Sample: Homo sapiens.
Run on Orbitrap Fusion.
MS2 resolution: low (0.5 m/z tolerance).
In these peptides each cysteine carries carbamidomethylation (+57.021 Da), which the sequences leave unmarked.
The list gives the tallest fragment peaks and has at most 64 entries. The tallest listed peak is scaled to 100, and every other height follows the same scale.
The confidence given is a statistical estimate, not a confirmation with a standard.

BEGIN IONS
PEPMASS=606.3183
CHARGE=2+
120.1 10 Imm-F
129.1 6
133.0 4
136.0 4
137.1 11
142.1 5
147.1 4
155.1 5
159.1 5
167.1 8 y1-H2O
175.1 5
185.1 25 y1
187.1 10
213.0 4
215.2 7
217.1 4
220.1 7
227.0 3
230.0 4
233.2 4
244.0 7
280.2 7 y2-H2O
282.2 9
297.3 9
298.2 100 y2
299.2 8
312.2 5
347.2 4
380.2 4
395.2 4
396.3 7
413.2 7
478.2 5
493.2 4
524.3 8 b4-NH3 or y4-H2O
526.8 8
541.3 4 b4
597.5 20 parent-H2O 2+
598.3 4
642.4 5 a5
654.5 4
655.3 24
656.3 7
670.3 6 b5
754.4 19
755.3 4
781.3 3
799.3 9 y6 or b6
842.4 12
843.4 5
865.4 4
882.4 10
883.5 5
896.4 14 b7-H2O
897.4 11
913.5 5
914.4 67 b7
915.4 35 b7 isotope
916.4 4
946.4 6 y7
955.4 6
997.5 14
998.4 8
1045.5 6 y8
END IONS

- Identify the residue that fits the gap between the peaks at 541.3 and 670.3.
  The residue matching the gap of 129.0 is glutamate (E), residue mass 129.0.

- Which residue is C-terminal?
  R, arginine.

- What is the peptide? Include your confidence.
  R[Label:13C(6)15N(4)]VFQEEDLR[Label:13C(6)15N(4)]
Match confidence: firm, 99%
Next best: none close

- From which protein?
  Exportin-4 (XPO4, Q9C0E2), residues 188 to 196.

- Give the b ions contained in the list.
  b4, b5 and b7.

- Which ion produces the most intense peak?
  At m/z 298.2 the ion is y2, which denotes the last 2 residues (LR), charge 1+.

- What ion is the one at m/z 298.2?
  The annotation at m/z 298.2 is y2, which stands for the last 2 residues (LR), charge 1+.